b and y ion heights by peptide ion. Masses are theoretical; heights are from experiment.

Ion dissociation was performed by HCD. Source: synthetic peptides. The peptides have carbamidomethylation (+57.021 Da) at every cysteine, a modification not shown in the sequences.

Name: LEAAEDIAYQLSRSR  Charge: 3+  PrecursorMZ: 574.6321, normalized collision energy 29
243.134  0.17 [b2+]
314.171  0.04 [b3+]
490.767  0.03 [y8++]
547.309  0.08 [y9++]
604.823  0.08 [y10++]
669.344  0.13 [y11++]
704.863  0.20 [y12++]
740.381  1.00 [y13++]
804.902  0.27 [y14++]

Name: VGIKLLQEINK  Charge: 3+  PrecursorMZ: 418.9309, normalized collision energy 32
147.113  0.41 [y1+]
157.097  0.25 [b2+]
261.156  0.99 [y2+]
270.181  0.14 [b3+]
374.240  0.43 [y3+]
398.276  0.06 [b4+]
493.306  0.65 [y8++]
503.282  0.48 [y4+]
511.360  0.25 [b5+]
549.848  0.04 [y9++]
578.358  0.43 [y10++]
624.444  0.14 [b6+]
631.341  0.42 [y5+]
744.425  0.91 [y6+]
752.503  0.02 [b7+]
857.509  1.00 [y7+]
881.545  0.04 [b8+]
985.604  0.32 [y8+]

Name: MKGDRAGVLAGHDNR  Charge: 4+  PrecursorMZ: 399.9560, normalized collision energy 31
175.119  0.13 [y1+]
260.143  0.02 [b2+]
271.128  0.59 [y4++]
289.162  0.84 [y2+]
299.638  0.36 [y5++]
335.157  0.29 [y6++]
358.679  0.01 [b7++]
389.211  0.09 [y11+++]
391.699  0.17 [y7++]
404.189  0.52 [y3+]
408.213  0.06 [b8++]
427.553  0.02 [y12+++]
441.233  0.03 [y8++]
446.560  1.00 [y13+++]
464.755  0.06 [b9++]
469.744  0.02 [y9++]
489.259  0.56 [y14+++]
500.274  0.02 [b10++]
505.262  0.03 [y10++]
528.785  0.02 [b11++]
541.248  0.21 [y4+]
583.313  0.03 [y11++]
598.269  0.63 [y5+]
640.826  0.02 [y12++]
669.306  0.57 [y6+]
782.390  0.07 [y7+]
815.419  0.02 [b8+]